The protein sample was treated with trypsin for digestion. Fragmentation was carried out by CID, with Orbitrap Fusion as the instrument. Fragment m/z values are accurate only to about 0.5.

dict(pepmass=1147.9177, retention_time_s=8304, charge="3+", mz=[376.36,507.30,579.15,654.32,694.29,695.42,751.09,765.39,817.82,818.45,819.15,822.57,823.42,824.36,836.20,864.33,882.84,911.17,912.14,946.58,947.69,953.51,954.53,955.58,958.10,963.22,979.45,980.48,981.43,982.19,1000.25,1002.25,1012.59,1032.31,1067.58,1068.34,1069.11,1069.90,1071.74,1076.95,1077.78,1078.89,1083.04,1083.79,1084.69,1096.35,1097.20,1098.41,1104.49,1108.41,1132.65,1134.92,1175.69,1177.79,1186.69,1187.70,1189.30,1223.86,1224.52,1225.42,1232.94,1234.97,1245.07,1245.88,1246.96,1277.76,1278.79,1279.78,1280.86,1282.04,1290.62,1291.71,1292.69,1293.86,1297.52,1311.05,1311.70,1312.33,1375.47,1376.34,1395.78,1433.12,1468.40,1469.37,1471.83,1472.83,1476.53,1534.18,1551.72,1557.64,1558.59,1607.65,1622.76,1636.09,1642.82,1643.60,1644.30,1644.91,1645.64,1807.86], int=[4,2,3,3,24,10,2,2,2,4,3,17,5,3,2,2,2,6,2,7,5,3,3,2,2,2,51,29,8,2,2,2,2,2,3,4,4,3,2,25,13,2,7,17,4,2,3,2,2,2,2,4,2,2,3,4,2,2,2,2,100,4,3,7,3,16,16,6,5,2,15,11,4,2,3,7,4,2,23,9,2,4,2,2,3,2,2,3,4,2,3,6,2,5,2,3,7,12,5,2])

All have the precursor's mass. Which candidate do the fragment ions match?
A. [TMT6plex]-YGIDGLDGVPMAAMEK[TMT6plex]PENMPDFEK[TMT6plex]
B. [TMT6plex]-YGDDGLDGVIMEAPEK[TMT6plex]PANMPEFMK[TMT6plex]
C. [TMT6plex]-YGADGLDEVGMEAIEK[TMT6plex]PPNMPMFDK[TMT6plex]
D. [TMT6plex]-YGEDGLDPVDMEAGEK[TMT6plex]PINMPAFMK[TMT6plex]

D, that is, [TMT6plex]-YGEDGLDPVDMEAGEK[TMT6plex]PINMPAFMK[TMT6plex].

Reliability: confident
Peak assignments: 376.36 -> y1, 654.32 -> y3, 694.29 -> b4, 695.42 -> b4 iso1, 822.57 -> y5, 823.42 -> y5 iso1, 946.58 -> y13^2+, 953.51 -> y6, 979.45 -> b7, 980.48 -> b7 iso1, 1067.58 -> y7, 1076.95 -> y15^2+, 1083.04 -> b16^2+, 1175.69 -> b9, 1245.07 -> b19^2+, 1277.76 -> y9, 1290.62 -> b10, 1291.71 -> b10 iso1, 1807.86 -> b15